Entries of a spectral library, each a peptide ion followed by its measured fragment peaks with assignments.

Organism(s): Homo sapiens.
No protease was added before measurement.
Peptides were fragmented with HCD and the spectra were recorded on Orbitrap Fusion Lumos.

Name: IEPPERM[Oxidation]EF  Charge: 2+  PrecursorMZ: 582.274
110.072 (0.013) 118.086 (0.022) 120.081 (0.042)(Imm-F) 129.102 (0.064) 136.076 (0.016) 157.108 (0.016)
166.086 (0.029)(y1) 171.077 (0.014) 173.129 (0.015) 187.144 (0.017) 200.140 (0.025) 201.124 (0.025)
215.139 (0.187)(a2) 226.119 (0.013) 243.134 (0.135)(b2) 267.134 (0.022) 335.193 (0.013) 378.671 (0.027)
380.685 (0.031)(y6-64^2+) 387.676 (0.062) 392.215 (0.018) 412.684 (0.114)(y6^2+) 429.211 (0.307)(y7-64^2+) 452.206 (0.021)(y7-18^2+)
461.211 (1.000)(y7^2+) 485.283 (0.013) 499.281 (0.014) 499.774 (0.023) 508.286 (0.122) 513.278 (0.046)
559.806 (0.020) 572.817 (0.022) 573.308 (0.118) 598.264 (0.017)(y4) 650.365 (0.045) 653.346 (0.017)
658.876 (0.020) 691.038 (0.021) 706.388 (0.014) 727.310 (0.020)(y5) 734.052 (0.021) 734.389 (0.015)
735.915 (0.018) 743.931 (0.031) 748.924 (0.055) 756.891 (0.012) 757.927 (0.035) 760.363 (0.118)(y6-64)
766.397 (0.038) 771.442 (0.013) 800.474 (0.022) 815.438 (0.013) 824.361 (0.262)(y6) 857.416 (0.196)(y7-64)
878.469 (0.012) 879.479 (0.028) 921.414 (0.382)(y7) 934.480 (0.012) 935.486 (0.032) 1006.531 (0.025)
1057.524 (0.016) 1103.580 (0.020) 1128.559 (0.014) 1145.583 (0.016)
Est. probability: 0.99

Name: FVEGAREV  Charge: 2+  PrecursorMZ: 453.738
110.071 (0.021) 120.081 (0.395)(Imm-F) 129.102 (0.054) 136.076 (0.020) 182.081 (0.012) 201.123 (0.020)
219.149 (0.563)(a2) 229.118 (0.024)(y2-18) 247.144 (0.105)(b2) 379.173 (0.016) 386.204 (0.016)(y3-17) 396.199 (0.012)
403.231 (0.011)(y3) 414.210 (0.028)(int(EGAR)) 432.220 (0.017) 474.267 (0.017)(y4) 525.241 (0.011) 531.289 (0.299)(y5)
543.253 (0.022) 561.263 (0.050) 642.321 (0.111)(y6-18) 660.331 (1.000)(y6) 759.400 (0.153)(y7)
Est. probability: 0.99

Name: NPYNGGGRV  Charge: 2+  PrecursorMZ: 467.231
120.081 (0.040) 129.102 (0.056) 136.076 (0.215)(Imm-Y) 155.081 (0.033) 171.113 (0.044) 181.097 (0.030)
184.108 (0.098)(a2) 195.077 (0.070)(b2-17) 199.107 (0.030) 212.103 (0.073)(b2) 233.128 (0.141)(int(PY-28)) 243.113 (0.027)
244.129 (0.114) 261.123 (0.065)(int(PY)) 271.108 (0.290) 299.102 (0.074) 310.199 (0.045) 316.129 (0.056)
331.208 (0.057)(y3) 341.113 (0.137) 346.183 (0.043) 357.155 (0.076)(b3-18) 358.139 (0.130)(b3-17) 358.726 (0.034)
360.676 (0.040) 375.166 (0.128)(b3) 384.216 (0.106) 388.230 (0.072)(y4) 400.178 (0.029)(b8-17^2+) 400.670 (0.063)
401.697 (0.060)(y8-17^2+) 410.209 (0.313)(y8^2+) 413.146 (0.037) 416.214 (0.259) 420.684 (0.067) 425.733 (0.039)
434.738 (0.069) 441.691 (0.097) 445.252 (0.512)(y5) 449.711 (0.071) 450.204 (0.384) 458.224 (0.053)(parent-18^2+)
458.718 (0.053)(parent-17^2+) 460.225 (0.102) 482.168 (0.034) 529.310 (0.047) 530.312 (0.050) 542.268 (0.261)(y6-17)
559.295 (1.000)(y6) 570.264 (0.030) 586.331 (0.106) 587.333 (0.131) 591.347 (0.039) 623.290 (0.037)
635.340 (0.030) 669.367 (0.037) 670.369 (0.066) 677.375 (0.039) 689.319 (0.050) 705.331 (0.045)(y7-17)
722.358 (0.498)(y7) 733.325 (0.033) 734.372 (0.074) 819.415 (0.036)(y8)
Est. probability: 0.99

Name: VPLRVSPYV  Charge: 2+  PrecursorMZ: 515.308
118.086 (0.335)(y1) 120.081 (0.085) 129.102 (0.135) 132.102 (0.102) 136.076 (0.170)(Imm-Y) 157.097 (0.072)
169.133 (0.141)(a2) 197.129 (0.122)(b2) 199.180 (0.130) 214.119 (0.062) 226.118 (0.176) 227.175 (0.105)
228.134 (0.765) 233.128 (0.178)(int(PY-28)) 245.095 (0.062) 261.123 (0.154)(int(PY)) 268.171 (0.058) 277.177 (0.078)
281.150 (0.135)(y2) 282.186 (0.060) 288.192 (0.249) 311.705 (0.140) 316.697 (0.409) 317.705 (0.230)(b6-18^2+)
325.703 (0.737) 326.711 (0.266)(b6^2+) 327.201 (0.247) 339.202 (0.105) 352.736 (0.067) 360.233 (0.062)
361.239 (0.244) 366.232 (0.229)(b7-18^2+) 367.197 (0.098) 375.236 (0.379)(b7^2+) 378.202 (0.284)(y3) 384.225 (0.086)
393.237 (0.495) 402.235 (0.063) 407.234 (0.222) 442.771 (0.619) 456.769 (0.058)(b8^2+) 457.248 (0.061)
465.774 (0.548)(y8^2+) 466.314 (0.120)(b4) 498.293 (0.060) 498.364 (0.060) 506.285 (0.111) 535.336 (0.063)
553.346 (0.256)(int(PLRVS)) 565.384 (0.091)(b5) 573.270 (0.107) 574.256 (0.062) 624.419 (0.077)(a6) 634.404 (0.236)(b6-18)
640.404 (0.087) 652.414 (0.794)(b6) 720.405 (0.072)(y6) 785.466 (0.090) 803.467 (0.083) 813.463 (0.451)
833.488 (0.409)(y7) 884.534 (0.341)(a8) 912.530 (1.000)(b8) 930.540 (0.905)(y8)
Est. probability: 0.99

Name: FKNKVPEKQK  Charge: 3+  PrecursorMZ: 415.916
110.071 (0.176) 120.081 (0.535)(Imm-F) 129.066 (0.040) 129.102 (0.788)(y1-18) 130.050 (0.169) 136.075 (0.051)
147.076 (0.139) 147.113 (0.064)(y1) 195.112 (0.041) 198.123 (0.040) 209.092 (0.075) 226.118 (0.127)
227.102 (0.107) 229.629 (0.056) 240.133 (0.096) 241.082 (0.080) 243.145 (0.164) 257.160 (0.056)(y2-18)
258.108 (0.049) 258.145 (0.066)(y2-17) 259.657 (0.055)(b4^2+) 275.171 (0.055)(y2) 276.171 (0.080)(b2) 279.163 (0.117)
295.194 (0.486) 297.173 (0.038) 300.186 (0.063)(b5-18^2+) 306.179 (0.081)(y5-18^2+) 309.192 (0.219)(b5^2+) 314.218 (0.072)
315.184 (0.240)(y5^2+) 324.202 (0.045) 342.214 (0.187)(int(NKV)) 344.975 (0.120) 345.976 (0.343) 355.197 (0.099)(int(PEK))
358.191 (0.041) 390.214 (0.056)(b3) 392.707 (0.041) 397.715 (0.039) 398.232 (0.047) 403.266 (0.138)(y3)
412.724 (0.082) 414.199 (0.048) 430.243 (0.043) 433.730 (0.038) 433.761 (0.044) 442.315 (0.065)
452.297 (0.100) 470.309 (0.074)(int(KNKV)) 477.242 (0.044) 477.748 (0.047) 483.256 (0.198)(int(PEKQ)) 485.787 (0.090)(y8^2+)
501.272 (0.041) 518.308 (0.115)(b4) 532.307 (0.091)(y4) 549.836 (0.082)(y9^2+) 550.777 (0.058) 599.366 (0.044)(b5-18)
617.376 (0.075)(b5) 629.361 (1.000)(y5) 728.427 (0.070)(y6) 1246.021 (0.040)
Est. probability: 0.99

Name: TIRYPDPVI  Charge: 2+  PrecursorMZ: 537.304
116.071 (0.068) 120.057 (0.033) 120.081 (0.080) 129.102 (0.057) 132.102 (0.159)(y1) 133.065 (0.049)
136.076 (0.069)(Imm-Y) 149.045 (0.050) 166.086 (0.031) 167.055 (0.028) 169.133 (0.096) 178.216 (0.031)
187.108 (0.036) 187.144 (0.115)(a2) 195.149 (0.044) 197.128 (0.078)(b2-18) 213.087 (0.032)(int(PD)) 215.139 (0.027)(b2)
223.063 (0.025) 223.144 (0.025) 231.170 (0.034)(y2) 242.150 (0.030) 270.144 (0.072) 281.050 (0.057)
282.051 (0.076) 299.061 (0.247) 301.059 (0.038) 304.165 (0.463) 328.223 (0.068)(y3) 350.692 (0.050)
358.196 (0.031) 359.028 (0.034) 360.029 (0.036) 364.690 (0.045)(b6-18^2+) 371.239 (0.030)(b3) 373.695 (0.152)(b6^2+)
390.175 (0.033) 408.728 (0.030) 413.215 (0.121)(b7-18^2+) 415.037 (0.058) 416.037 (0.191) 422.221 (0.311)(b7^2+)
444.223 (0.031) 455.262 (0.027) 457.756 (0.081) 462.233 (0.030) 471.755 (0.030)(b8^2+) 504.107 (0.090)
519.811 (0.030) 532.252 (0.056)(int(RYPD)) 534.303 (0.026)(b4) 567.363 (0.026) 715.309 (0.028) 728.373 (0.162)(b6-18)
746.383 (1.000)(b6) 755.455 (0.027) 800.430 (0.040) 812.469 (0.027) 833.439 (0.045) 843.436 (0.365)(b7)
859.467 (0.093)(y7) 873.457 (0.069) 914.509 (0.063)(a8) 942.503 (0.207)(b8)
Est. probability: 0.99